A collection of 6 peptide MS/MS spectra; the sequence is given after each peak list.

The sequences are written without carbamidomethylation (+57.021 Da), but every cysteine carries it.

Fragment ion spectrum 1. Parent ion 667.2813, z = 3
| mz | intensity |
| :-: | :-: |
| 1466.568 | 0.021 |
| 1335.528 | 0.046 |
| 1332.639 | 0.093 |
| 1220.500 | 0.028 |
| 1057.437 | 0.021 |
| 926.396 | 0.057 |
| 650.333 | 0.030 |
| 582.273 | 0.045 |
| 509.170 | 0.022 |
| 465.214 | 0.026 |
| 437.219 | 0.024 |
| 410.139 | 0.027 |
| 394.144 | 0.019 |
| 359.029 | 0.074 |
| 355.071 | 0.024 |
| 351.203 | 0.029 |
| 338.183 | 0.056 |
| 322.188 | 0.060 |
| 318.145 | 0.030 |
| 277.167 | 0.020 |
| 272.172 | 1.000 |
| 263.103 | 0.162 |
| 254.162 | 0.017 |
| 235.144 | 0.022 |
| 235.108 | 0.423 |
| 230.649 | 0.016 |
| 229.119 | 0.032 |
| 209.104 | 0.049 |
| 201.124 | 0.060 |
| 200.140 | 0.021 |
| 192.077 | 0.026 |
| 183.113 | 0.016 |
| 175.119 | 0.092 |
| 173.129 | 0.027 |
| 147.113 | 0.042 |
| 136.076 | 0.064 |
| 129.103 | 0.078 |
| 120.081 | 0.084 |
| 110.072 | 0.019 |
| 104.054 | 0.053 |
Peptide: DFMDYMGAQHSDSKDPR
Estimated probability: 90%
Intensity explained: 65%; Species: Mus musculus
Peak assignments: M immonium at 104.05 | H immonium at 110.07 | F immonium at 120.08 | Y immonium at 136.08 | y1 at 175.12 | a2 at 235.11 | y2-H2O at 254.16 | b2 at 263.10 | y2 at 272.17 | b3 at 394.14 | int MDY at 410.14 | b4 at 509.17

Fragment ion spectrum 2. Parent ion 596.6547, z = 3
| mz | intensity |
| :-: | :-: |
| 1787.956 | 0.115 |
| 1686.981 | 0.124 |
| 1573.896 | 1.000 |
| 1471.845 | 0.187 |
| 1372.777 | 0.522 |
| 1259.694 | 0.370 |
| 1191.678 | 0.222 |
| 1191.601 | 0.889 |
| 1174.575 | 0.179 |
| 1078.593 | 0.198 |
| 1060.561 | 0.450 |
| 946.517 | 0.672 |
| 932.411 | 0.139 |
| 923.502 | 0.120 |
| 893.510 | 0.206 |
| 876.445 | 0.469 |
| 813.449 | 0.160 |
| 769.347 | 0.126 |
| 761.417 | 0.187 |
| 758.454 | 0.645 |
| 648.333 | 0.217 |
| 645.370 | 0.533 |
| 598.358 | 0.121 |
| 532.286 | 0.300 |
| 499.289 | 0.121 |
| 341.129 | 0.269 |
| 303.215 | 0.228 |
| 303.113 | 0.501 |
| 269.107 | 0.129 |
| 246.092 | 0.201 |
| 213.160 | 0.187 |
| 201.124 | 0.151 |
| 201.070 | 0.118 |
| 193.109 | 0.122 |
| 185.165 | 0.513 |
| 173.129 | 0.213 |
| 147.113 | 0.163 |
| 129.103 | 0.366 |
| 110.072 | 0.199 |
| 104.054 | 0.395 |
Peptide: KAEAVVNTVDISEREK
Estimated probability: 90%
Intensity explained: 16%; Species: Mus musculus
Peak assignments: y1-H2O at 129.10 | y1 at 147.11 | b5 at 499.29 | b6 at 598.36 | y5 at 648.33 | y6 at 761.42 | b8 at 813.45 | y7 at 876.45 | parent at 1787.96

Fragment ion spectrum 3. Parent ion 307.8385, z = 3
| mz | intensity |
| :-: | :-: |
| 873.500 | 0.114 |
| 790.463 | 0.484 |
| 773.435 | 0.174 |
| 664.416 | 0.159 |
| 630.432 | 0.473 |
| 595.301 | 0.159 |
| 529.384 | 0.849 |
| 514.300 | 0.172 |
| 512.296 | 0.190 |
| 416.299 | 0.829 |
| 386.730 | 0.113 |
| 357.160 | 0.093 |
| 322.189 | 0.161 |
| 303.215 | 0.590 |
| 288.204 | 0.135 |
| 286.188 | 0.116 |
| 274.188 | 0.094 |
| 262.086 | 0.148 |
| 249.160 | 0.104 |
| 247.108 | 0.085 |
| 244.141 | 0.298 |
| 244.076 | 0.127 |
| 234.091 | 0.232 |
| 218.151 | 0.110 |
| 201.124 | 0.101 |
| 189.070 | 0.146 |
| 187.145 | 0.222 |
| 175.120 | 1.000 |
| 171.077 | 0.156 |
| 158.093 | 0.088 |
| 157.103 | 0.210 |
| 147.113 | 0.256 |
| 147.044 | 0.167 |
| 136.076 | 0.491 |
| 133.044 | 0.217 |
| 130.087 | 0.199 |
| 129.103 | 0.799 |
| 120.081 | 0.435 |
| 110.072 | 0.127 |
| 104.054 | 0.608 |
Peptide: MCTIIKR
Estimated probability: 99%
Intensity explained: 54%; Species: Mus musculus
Peak assignments: M immonium at 104.05 | C(cam) immonium at 133.04 | y1-NH3 at 158.09 | y1 at 175.12 | int CT-CO at 234.09 | int CT-H2O at 244.08 | int CT at 262.09 | y2-NH3 at 286.19 | y2 at 303.22 | y6-H2O^2+ at 386.73 | y3 at 416.30 | y4 at 529.38 | y5 at 630.43 | y6-NH3 at 773.44 | y6 at 790.46

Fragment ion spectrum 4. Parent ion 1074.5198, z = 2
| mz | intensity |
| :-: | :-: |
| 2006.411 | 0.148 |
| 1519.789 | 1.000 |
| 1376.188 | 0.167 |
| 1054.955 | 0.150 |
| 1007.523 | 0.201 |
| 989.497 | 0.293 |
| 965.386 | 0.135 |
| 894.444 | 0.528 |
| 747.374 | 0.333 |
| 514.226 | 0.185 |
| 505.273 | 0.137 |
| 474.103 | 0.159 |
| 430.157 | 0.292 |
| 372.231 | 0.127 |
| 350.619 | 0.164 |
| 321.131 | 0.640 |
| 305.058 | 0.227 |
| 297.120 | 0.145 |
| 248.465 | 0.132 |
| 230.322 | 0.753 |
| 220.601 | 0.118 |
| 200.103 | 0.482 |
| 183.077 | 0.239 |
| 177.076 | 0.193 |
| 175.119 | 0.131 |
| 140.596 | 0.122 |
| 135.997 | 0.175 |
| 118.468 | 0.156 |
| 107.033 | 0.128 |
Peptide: AQENADPTTNVLFNQGATTR
Estimated probability: 90%
Intensity explained: 46%
Peak assignments: y1 at 175.12 | b2-NH3 at 183.08 | b2 at 200.10 | int ENAD at 430.16 | y5 at 505.27 | b5 at 514.23 | y7 at 747.37 | y8 at 894.44 | y9 at 1007.52 | y14 at 1519.79

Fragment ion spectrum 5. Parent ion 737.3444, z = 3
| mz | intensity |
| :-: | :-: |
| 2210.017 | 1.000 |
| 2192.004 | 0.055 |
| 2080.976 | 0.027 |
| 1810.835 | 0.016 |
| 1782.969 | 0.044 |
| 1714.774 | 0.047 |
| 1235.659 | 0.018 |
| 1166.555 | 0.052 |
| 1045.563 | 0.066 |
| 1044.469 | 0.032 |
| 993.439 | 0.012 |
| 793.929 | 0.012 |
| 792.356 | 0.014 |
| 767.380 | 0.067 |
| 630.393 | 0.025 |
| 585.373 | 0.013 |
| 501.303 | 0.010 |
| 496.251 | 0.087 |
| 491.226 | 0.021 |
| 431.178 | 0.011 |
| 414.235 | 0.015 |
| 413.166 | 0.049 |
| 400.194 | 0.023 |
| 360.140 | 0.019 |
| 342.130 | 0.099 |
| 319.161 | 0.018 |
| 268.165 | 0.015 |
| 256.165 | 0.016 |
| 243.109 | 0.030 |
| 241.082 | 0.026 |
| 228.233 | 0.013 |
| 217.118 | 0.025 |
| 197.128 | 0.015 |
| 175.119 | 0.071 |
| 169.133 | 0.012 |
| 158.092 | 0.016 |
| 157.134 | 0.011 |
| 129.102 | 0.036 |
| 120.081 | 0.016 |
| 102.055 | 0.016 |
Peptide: EGGRGGISSGGEGVQDRDSSFR
Estimated probability: 90%
Intensity explained: 69%; Species: Mus musculus
Peak assignments: a1 at 102.06 | F immonium at 120.08 | y1-NH3 at 158.09 | y1 at 175.12 | b4 at 400.19 | y4 at 496.25 | y6 at 767.38 | y15^2+ at 792.36 | y8-NH3 at 993.44 | b12 at 1044.47 | y10 at 1166.56 | b18 at 1714.77 | y18 at 1810.84 | y21 at 2080.98 | parent at 2210.02

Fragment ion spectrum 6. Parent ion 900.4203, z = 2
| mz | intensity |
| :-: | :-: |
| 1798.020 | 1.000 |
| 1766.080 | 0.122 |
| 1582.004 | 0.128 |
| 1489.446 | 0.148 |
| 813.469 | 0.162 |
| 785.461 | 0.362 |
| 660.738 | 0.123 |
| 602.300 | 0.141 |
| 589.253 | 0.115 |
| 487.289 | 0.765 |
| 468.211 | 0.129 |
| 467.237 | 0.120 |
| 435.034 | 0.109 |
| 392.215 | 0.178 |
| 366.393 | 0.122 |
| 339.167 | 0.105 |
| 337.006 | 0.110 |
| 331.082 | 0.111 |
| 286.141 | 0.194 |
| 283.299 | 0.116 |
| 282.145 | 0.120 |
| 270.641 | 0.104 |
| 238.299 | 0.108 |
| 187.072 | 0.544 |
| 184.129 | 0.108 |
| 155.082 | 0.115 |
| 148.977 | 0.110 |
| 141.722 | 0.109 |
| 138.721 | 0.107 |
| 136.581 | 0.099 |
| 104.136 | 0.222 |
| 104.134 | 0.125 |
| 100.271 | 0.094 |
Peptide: (pyro)-QAVGEEPDEDLFPTAAK
Estimated probability: 90%
Intensity explained: 25%; Species: Mus musculus
Peak assignments: a2 at 155.08 | b3 at 282.15 | int VGE at 286.14 | b4 at 339.17 | b5 at 468.21 | y5 at 487.29 | y11^2+ at 602.30

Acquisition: The sample derives from Mus musculus. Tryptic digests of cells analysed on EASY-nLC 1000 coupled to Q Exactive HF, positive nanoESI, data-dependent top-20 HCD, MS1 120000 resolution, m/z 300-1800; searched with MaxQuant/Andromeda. The proteins had been digested by trypsin. Mass spectrometer used: Q Exactive HF. Multiply charged fragments may be listed at their singly charged m/z, since the data were charge-deconvoluted.